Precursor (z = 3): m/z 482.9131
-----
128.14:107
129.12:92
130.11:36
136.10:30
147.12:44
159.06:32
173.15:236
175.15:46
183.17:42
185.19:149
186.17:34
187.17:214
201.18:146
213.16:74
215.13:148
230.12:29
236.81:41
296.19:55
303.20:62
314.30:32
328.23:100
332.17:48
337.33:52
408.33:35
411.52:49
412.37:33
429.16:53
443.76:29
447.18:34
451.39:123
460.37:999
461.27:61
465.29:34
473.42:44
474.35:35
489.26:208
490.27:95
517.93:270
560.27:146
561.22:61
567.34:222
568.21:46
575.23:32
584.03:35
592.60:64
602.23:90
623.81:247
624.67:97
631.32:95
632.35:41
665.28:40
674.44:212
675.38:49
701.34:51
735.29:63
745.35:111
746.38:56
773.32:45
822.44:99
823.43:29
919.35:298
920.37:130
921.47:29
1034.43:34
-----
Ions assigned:
ion	m/z
y1	147.12
y3	332.17
y4	447.18
y5	575.23
y6	735.29
y7	822.44
y8	919.35
y8^2	460.37
y9	1034.43
y9^2	517.93
y10^2	567.34
y11^2	623.81
y12^2	674.44
b2	201.18
y4-H2O	429.16
y8-H2O^2	451.39
b2-H2O	183.17
b3-H2O	296.19
a2	173.15
y7 iso1	823.43
y8 iso1	920.37
Candidates, best first:
- VTLVDPSC[+57.0215]KDNAK (confidence 0.99)
Elemental formula: C60H103N17O22S | Theoretical neutral mass: 1445.7184 Da | Intensity explained: 54% | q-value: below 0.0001 | From protein: Melanoma-associated antigen B4 (Mageb4, A2A9R3) | Organism: Mus musculus | Stretches of unproven order: N11-A12

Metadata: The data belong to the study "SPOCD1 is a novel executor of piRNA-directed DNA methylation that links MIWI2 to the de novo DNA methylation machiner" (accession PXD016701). Biological source: Mus musculus. Experimental condition: material: foetal testis; time: embryonic day 16.5; genotype: wild type; treatment: benzonase; extract: anti-HA immunoprecipitation. The sample was digested using trypsin. Instrument and fragmentation method: Orbitrap Fusion Lumos, HCD. Fragment tolerance: 0.5 m/z.